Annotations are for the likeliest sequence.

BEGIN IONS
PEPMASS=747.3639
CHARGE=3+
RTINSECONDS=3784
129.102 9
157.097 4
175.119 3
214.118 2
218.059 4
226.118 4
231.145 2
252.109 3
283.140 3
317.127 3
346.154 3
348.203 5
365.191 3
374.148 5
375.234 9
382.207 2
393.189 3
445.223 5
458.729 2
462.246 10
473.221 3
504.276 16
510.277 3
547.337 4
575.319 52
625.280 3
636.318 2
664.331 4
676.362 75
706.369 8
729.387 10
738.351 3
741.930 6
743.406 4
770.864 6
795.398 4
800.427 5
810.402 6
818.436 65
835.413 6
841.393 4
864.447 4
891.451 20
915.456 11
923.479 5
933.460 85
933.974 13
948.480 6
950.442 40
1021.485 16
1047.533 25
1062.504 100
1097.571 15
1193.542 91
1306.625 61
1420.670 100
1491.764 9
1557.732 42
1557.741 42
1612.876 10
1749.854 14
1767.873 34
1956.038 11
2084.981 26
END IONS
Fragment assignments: y1 +R at 175.119, y3 +IS at 375.234, y4 +E at 504.276, y5 +A at 575.319, y6 +T at 676.362, y8 +AA at 818.436, y9 +D at 933.460, y10 +E at 1062.504, y11 +M at 1193.542, y12 +L at 1306.625, y13 +N at 1420.670, y14 +H at 1557.732, y16 +PI at 1767.873, y17^2 +V at 933.974, b2 +GV at 157.097, b3 +G at 214.118, b4 +C[+57.0215] at 374.148, b5 +V at 473.221, b10 at 1047.533, y7-H2O at 729.387, y8-H2O at 800.427, y9-H2O at 915.456, y14-NH3^2 at 770.864, y16-H2O at 1749.854, b9-H2O^2 at 458.729, a2 at 129.102, a4 at 346.154, a5 at 445.223, int GC[+57.0215] at 218.059, int HN at 252.109, int VGC[+57.0215] at 317.127, int PIH at 348.203, int IHN at 365.191, int PIHN at 462.246, int PIHNLM at 706.369
Peptide: GVGC[+57.0215]VPIHNLMEDAATAEISR, 0.99
PTMs: carbamidomethylation on C4
Theoretical neutral mass: 2239.0725 Da
Matched intensity: 77%
Bonds covered: 16 of 20
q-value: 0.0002
Protein match: Malate synthase (MS1, Q6X898)
Protein positions: 441-461
Organism: Chlamydomonas reinhardtii
Measured neutral mass: 2239.070 Da

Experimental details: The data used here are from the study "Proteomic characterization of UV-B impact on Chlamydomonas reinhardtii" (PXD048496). Organism of origin: Chlamydomonas reinhardtii. Recorded for this sample: material: cells, membrane-enriched pellet; treatment: UV-B; time: 16 h; medium: High Salt Medium. Proteins were subjected to digestion with trypsin. The instrument was Q Exactive HF.